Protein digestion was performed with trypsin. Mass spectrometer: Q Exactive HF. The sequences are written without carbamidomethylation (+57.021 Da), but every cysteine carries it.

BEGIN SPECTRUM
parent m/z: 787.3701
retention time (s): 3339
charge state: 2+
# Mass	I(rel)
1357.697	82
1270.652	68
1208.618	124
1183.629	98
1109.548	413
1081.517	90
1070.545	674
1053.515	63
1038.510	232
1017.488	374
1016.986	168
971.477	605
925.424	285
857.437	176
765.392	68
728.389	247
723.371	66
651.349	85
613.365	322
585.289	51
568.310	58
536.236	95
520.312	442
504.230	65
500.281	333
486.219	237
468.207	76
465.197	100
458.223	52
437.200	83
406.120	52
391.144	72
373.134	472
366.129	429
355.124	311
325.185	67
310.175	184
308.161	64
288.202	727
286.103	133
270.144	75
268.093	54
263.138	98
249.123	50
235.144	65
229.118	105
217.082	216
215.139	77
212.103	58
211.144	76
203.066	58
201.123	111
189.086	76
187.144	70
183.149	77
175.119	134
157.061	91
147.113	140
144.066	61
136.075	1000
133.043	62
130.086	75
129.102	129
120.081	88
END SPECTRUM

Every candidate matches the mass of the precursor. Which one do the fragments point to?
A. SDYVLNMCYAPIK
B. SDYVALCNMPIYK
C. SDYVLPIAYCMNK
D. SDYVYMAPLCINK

B; SDYVALCNMPIYK. Matched fragment ions of the b and y series: 6 for A, 13 for B, 6 for C and 6 for D.

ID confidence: 99%
Annotation: y1-H2O 129.102; y1-NH3 130.086; immonium C(cam) 133.043; immonium Y 136.075; y1 147.113; b2 203.066; y2 310.175; b3 366.129; int(CNM) 406.120; a4 437.200; b4 465.197; y4 520.312; b5 536.236; y5 651.349; y6 765.392; y7 925.424; y8 1038.510; y9 1109.548; y10 1208.618